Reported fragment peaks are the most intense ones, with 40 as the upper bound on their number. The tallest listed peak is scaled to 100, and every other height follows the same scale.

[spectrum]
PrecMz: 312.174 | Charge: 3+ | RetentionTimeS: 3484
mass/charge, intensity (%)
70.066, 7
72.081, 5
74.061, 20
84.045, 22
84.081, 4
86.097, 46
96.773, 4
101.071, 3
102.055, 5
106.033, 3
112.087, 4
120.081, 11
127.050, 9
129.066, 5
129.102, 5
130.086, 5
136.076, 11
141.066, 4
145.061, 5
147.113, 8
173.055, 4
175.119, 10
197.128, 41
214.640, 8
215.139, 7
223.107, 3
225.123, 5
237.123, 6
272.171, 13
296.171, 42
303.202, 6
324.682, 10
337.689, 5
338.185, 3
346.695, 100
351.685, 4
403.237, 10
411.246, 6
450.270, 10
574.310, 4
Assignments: 175.119 (y1), 272.171 (y2), 214.640 (y3++), 296.171 (y4++), 346.695 (y5++), 403.237 (y6++), 411.246 (y3-NH3), 574.310 (y4-NH3), 337.689 (y5-H2O++), 338.185 (y5-NH3++), 225.123 (b2-H2O), 102.055 (a1), 215.139 (a2), 70.066 (imm(P)), 74.061 (imm(T)), 84.045 (imm(E-H2O)), 86.097 (imm(L/I)), 112.087 (imm(R-NH3)), 136.076 (imm(Y))
Ranked matches:
- ELTYRPR - confident, 99%
PTMs: none
Molecular formula: C41H67N13O12
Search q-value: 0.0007
Neutral mass: 933.500 Da

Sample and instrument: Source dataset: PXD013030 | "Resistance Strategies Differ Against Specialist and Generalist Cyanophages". Recorded for this sample: organism: Synechococcus; treatment: cyanophage infection. Digestion of the proteins employed trypsin. Mass spectrometer: Q Exactive. Fragmentation method: HCD.